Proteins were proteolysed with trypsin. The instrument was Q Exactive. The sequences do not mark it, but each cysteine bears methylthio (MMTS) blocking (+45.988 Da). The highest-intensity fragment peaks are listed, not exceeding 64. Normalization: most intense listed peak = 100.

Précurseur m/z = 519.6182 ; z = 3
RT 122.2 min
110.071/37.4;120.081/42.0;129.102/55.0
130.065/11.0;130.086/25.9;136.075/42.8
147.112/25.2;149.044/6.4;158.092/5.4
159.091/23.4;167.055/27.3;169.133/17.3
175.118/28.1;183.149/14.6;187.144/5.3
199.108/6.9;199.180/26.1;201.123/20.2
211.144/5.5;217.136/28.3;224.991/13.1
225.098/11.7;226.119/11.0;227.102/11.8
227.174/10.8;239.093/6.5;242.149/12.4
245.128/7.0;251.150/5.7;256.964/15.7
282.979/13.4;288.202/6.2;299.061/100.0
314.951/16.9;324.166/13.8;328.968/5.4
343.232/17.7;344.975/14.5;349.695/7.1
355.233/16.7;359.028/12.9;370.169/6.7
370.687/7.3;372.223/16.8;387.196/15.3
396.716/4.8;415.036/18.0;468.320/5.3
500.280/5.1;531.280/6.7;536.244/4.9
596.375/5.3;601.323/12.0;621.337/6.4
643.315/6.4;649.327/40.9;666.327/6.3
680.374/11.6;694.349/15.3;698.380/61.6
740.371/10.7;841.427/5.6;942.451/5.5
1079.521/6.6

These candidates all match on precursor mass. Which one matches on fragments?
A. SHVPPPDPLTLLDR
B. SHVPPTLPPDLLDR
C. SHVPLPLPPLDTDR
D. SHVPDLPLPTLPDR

(D)

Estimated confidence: 99%
Fragment ions: [(175.118, "y1"), (387.196, "y3"), (500.280, "y4"), (601.323, "y5"), (698.380, "y6"), (349.695, "y6++"), (225.098, "b2"), (324.166, "b3"), (536.244, "b5"), (649.327, "b6"), (158.092, "y1-NH3"), (370.169, "y3-NH3"), (680.374, "y6-H2O"), (621.337, "a6"), (110.071, "imm. H")]